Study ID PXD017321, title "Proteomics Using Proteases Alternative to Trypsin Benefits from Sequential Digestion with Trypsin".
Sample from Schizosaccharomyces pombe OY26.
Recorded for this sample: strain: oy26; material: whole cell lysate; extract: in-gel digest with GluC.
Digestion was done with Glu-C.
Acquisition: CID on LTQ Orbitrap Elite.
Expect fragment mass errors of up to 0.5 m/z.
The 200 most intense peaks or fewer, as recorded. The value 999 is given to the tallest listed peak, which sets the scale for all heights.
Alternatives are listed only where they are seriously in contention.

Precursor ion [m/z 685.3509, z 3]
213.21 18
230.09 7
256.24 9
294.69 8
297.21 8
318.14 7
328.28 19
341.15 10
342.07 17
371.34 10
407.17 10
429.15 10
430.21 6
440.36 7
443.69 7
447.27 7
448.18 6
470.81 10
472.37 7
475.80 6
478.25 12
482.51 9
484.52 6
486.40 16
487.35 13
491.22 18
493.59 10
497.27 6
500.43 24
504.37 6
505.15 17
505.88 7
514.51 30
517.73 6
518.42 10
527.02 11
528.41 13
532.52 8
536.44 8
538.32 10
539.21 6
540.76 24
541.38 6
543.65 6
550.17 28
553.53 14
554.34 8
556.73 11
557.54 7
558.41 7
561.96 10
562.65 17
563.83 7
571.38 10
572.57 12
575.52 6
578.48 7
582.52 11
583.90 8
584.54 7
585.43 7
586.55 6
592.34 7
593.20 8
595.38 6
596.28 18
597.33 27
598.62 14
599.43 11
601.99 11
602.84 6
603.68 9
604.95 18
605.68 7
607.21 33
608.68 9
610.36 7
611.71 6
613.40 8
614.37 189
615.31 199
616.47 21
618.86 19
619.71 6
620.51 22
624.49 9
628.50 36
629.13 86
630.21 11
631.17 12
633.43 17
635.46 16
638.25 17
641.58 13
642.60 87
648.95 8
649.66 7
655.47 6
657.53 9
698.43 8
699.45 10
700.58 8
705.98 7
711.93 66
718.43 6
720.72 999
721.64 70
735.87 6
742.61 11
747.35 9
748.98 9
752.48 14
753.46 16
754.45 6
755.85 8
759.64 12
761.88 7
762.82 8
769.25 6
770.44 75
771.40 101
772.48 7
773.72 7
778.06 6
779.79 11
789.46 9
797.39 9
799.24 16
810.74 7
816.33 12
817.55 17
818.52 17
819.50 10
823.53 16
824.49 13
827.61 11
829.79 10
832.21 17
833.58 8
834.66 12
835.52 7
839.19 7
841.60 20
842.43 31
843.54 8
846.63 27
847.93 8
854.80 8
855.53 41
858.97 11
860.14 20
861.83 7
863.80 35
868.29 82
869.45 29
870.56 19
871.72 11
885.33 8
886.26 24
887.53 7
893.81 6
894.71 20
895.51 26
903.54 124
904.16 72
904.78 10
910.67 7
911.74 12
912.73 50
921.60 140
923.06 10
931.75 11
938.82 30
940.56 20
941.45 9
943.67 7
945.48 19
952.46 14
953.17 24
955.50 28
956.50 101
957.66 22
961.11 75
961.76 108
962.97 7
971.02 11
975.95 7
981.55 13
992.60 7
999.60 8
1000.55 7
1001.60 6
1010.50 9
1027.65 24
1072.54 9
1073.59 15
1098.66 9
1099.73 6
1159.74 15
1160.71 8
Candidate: LVDWGKAVASANARPPTADN[Deamidated] (prob. 0.90) or LVDWGKAVASAN[Deamidated]ARPPTADN (prob. 0.05)
Modified residues: deamidation on N20
Molecular formula: C89H140N26O30
Theoretical neutral mass: 2053.0229 Da
Precursor error: +3.9 ppm
Bonds covered: 10 of 19
From protein: Probable pyruvate decarboxylase Pdc101 (pdc101, Q92345)
Protein positions: 550-569
Fragment annotation (best match):
- y6, 615.31
- y7, 771.40
- y8, 842.43
- y9, 956.50
- y18²⁺, 921.60
- b7, 770.44
- b9, 940.56
- b13²⁺, 642.60
- b14²⁺, 720.72
- b17²⁺, 868.29
- b18²⁺, 903.54
- b19²⁺, 961.11
- y6-H2O, 597.33
- y6 M+1, 616.47
- y7 M+1, 772.48
- y8 M+1, 843.54
- b9 M+1, 941.45
- y9 M+1, 957.66